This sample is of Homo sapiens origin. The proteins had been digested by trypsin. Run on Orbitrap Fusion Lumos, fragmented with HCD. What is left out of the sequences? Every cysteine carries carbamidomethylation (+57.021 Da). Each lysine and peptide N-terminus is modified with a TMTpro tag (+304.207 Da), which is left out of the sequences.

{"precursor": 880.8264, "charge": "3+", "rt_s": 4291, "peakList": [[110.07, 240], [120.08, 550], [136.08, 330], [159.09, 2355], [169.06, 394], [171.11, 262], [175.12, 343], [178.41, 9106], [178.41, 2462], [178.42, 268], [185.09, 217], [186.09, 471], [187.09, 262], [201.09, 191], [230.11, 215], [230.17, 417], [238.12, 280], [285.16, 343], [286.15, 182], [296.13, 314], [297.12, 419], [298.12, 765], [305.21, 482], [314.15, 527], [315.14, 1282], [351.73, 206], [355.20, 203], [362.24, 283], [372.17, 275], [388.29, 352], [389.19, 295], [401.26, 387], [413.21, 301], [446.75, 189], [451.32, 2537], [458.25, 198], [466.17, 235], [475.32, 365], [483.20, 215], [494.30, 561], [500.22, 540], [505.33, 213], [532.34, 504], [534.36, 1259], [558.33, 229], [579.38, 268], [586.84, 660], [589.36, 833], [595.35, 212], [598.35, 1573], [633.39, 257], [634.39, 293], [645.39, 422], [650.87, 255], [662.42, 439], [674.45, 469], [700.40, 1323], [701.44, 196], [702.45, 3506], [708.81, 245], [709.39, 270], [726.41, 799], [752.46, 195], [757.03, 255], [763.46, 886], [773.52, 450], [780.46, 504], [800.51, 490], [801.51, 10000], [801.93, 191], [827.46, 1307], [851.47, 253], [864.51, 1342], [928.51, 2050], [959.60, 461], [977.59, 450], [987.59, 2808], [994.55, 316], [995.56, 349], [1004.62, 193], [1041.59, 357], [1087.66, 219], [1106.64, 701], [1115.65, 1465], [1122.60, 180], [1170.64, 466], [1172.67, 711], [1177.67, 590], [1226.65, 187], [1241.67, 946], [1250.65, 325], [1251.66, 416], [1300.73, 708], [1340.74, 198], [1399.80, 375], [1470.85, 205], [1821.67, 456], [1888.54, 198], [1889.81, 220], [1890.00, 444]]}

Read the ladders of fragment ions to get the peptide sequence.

Precursor m/z 880.8264, charge 3+, neutral mass 2639.457 Da.

y ladder, read from the C-terminal end, beginning with water plus a proton (19.018):
y1 451.32: +432.30 = K(+304.21)
y2 598.35: +147.03 = M(+15.99)
y3 726.41: +128.06 = Q
y4 827.46: +101.05 = T
y5 928.51: +101.05 = T
y6 1041.59: +113.08 = L/I
y7 1170.64: +129.05 = E
y8 1241.67: +71.03 = A
y9 1340.74: +99.07 = V
Intact peptide (MH+) less the final y ion: 1299.72 = a gap of unknown composition

The b series is read from the N-terminus and starts from a proton (1.007):
b1 362.24: +361.23 = G with the terminal +304.21
b2 475.32: +113.08 = L/I
b3 532.34: +57.02 = G
b4 589.36: +57.02 = G
b5 702.45: +113.09 = L/I
b6 801.51: +99.06 = V
b7 987.59: +186.08 = W
b8 1115.65: +128.06 = Q
b9 1172.67: +57.02 = G
b10 1300.73: +128.06 = Q
b11 1399.80: +99.07 = V
b12 1470.85: +71.05 = A

The peptide comes out as GLGGLVWQGQVAELTTQM[+15.9949]K, calculated mass 2639.460 Da. Note that the steps do not separate L from I.

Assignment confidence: firm, 99%
Explained peaks:
ion	m/z
y1 +K	451.32
y2 +M[+15.9949]	598.35
y3 +Q	726.41
y4 +T	827.46
y5 +T	928.51
y6 +L	1041.59
y7 +E	1170.64
y8 +A	1241.67
y9 +V	1340.74
b1 +G	362.24
b2 +L	475.32
b3 +G	532.34
b4 +G	589.36
b5 +L	702.45
b6 +V	801.51
b7 +W	987.59
b8 +Q	1115.65
b9 +G	1172.67
b10 +Q	1300.73
b11 +V	1399.80
b12 +A	1470.85
y2-CH4SO	534.36
y3-CH4SO	662.42
y3-NH3	709.39
y3-NH3++	355.20
y4-CH4SO	763.46
y5-CH4SO	864.51
y6-CH4SO	977.59
y7-CH4SO	1106.64
y8-CH4SO	1177.67
a5	674.45
a6	773.52
a7	959.60
a8	1087.66
internal LG	171.11
internal QG	186.09
internal AE	201.09
internal TQ	230.11
internal GQV	285.16
internal VW	286.15
internal QGQ	314.15
internal WQ	315.14
internal WQG	372.17
internal QGQV	413.21
internal WQGQ	500.22
immonium W	159.09
whole tag	305.21